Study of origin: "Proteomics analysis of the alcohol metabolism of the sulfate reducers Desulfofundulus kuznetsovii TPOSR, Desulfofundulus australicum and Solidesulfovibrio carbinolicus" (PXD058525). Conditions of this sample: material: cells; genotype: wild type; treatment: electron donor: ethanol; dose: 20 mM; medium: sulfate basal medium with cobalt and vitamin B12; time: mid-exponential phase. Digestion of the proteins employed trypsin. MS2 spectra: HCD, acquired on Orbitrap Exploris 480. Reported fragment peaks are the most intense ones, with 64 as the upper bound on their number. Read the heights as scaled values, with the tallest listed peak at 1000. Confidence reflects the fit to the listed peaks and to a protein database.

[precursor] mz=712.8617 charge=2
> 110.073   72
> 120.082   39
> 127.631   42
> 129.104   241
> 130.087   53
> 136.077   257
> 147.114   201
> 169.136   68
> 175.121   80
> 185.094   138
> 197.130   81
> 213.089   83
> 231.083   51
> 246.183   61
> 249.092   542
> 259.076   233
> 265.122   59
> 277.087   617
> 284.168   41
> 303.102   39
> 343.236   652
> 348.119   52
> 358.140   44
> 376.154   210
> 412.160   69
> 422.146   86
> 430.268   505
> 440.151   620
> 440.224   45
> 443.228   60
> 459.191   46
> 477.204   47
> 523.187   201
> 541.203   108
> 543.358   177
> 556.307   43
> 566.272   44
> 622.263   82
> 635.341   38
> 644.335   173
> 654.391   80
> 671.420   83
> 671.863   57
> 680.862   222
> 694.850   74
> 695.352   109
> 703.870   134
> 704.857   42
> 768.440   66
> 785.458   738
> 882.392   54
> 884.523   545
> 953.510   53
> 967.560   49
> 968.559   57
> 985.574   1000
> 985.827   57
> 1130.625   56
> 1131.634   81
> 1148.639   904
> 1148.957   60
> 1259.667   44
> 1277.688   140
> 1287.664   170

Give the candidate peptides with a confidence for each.
M(+15.99)EYTVNQLSPVK - 99%

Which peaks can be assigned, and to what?
- y1, 147.114
- y2, 246.183
- y3, 343.236
- y4, 430.268
- y5, 543.358
- y6, 671.420
- y7, 785.458
- y8, 884.523
- y9, 985.574
- y10, 1148.639
- y11, 1277.688
- b2, 277.087
- b3, 440.151
- b4, 541.203
- y1-H2O, 129.104
- y1-NH3, 130.087
- y6-NH3, 654.391
- y9-H2O, 967.560
- y10-H2O, 1130.625
- y11-H2O, 1259.667
- b2-CH4SO, 213.089
- b2-H2O, 259.076
- b3-CH4SO, 376.154
- b3-H2O, 422.146
- b4-CH4SO, 477.204
- b4-H2O, 523.187
- b5-H2O, 622.263
- a2, 249.092
- a3, 412.160
- parent-CH4SO++, 680.862
- int PV-CO, 169.136
- int SP, 185.094
- int PV, 197.130
- int YT, 265.122
- int TVNQ, 443.228
- imm. Y, 136.077
- y9-H2O isotope, 968.559